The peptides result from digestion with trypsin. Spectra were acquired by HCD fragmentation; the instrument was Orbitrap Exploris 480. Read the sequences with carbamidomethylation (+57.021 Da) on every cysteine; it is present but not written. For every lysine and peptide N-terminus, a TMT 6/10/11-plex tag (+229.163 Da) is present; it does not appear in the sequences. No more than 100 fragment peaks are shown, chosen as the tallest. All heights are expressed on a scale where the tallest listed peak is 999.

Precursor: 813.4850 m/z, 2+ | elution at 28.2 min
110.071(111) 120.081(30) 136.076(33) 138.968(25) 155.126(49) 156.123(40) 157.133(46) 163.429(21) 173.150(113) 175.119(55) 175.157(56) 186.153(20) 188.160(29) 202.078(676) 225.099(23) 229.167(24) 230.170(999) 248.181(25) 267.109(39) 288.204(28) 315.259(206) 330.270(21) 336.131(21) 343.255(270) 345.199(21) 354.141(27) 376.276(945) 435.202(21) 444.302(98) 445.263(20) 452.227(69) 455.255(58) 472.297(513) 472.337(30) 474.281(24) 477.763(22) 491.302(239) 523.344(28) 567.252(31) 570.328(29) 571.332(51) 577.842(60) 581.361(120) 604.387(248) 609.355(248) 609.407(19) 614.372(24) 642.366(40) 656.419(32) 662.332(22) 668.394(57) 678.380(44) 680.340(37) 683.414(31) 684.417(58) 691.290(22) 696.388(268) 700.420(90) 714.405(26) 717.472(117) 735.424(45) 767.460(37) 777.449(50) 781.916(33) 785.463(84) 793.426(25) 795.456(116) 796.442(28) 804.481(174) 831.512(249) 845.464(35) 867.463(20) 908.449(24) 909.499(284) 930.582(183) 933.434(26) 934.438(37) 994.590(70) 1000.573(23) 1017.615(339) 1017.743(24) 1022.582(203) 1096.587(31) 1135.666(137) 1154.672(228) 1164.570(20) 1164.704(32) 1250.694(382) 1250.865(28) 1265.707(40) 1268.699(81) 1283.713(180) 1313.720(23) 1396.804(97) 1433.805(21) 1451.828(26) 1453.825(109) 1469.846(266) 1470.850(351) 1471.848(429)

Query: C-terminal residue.
Lysine (K).

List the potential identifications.
IEHSVNIIDK
P(correct): 0.99

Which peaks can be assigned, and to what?
376.276: y1
491.302: y2
604.387: y3
717.472: y4
831.512: y5
930.582: y6
1017.615: y7
1154.672: y8
577.842: y8^2
1283.713: y9
642.366: y9^2
343.255: b1
472.297: b2
609.355: b3
696.388: b4
795.456: b5
909.499: b6
455.255: b6^2
1022.582: b7
1135.666: b8
1250.694: b9
474.281: y2-17
1265.707: y9-18
678.380: b4-18
777.449: b5-18
315.259: a1
444.302: a2
581.361: a3
668.394: a4
767.460: a5
994.590: a7
804.481: precursor-18^2
225.099: internal HS
267.109: internal EH
336.131: internal EHS-18
354.141: internal EHS
110.071: imm. H
230.170: tag ion

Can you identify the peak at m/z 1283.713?
The peak at m/z 1283.713 belongs to y9, i.e. the last 9 residues (EHSVNIIDK), charge 1+.

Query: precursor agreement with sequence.
By calculation the m/z is 813.4850, which means an error of 0.0 ppm.